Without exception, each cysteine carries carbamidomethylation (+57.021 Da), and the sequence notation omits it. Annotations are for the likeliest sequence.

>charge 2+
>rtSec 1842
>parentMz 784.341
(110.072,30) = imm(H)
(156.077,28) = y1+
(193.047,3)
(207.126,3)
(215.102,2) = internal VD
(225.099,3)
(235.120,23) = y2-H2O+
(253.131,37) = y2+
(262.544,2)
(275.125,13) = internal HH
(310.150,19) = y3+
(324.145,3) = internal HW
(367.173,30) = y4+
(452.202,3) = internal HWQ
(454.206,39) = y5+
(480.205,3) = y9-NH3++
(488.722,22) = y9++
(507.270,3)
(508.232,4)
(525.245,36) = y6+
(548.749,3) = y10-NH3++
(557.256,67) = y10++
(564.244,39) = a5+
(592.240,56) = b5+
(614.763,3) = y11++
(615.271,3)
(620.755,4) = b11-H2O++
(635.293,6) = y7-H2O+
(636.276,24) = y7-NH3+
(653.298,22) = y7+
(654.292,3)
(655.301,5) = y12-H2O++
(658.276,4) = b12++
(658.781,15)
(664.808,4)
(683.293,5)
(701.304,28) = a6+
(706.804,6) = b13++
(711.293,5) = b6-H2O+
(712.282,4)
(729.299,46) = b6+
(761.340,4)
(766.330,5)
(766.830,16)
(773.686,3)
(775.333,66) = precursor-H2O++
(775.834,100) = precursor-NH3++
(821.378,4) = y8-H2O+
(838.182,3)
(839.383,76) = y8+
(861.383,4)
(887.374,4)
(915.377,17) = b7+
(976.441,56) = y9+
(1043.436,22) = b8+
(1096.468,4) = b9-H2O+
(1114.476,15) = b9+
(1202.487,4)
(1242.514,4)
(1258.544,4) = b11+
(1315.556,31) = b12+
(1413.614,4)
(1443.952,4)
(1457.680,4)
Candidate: [-17.0265]-QEVDHHWQASGGPH (firm, 99%)
Modifications: cyclisation to pyroglutamate on the N-terminus
Chemical formula: C68H90N22O22
Calculated mass: 1566.6600 Da
Bonds covered: 11 of 13
Species: Homo sapiens
Precursor neutral mass: 1566.667 Da

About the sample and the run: Taxonomy: Homo sapiens. Fragmented using HCD.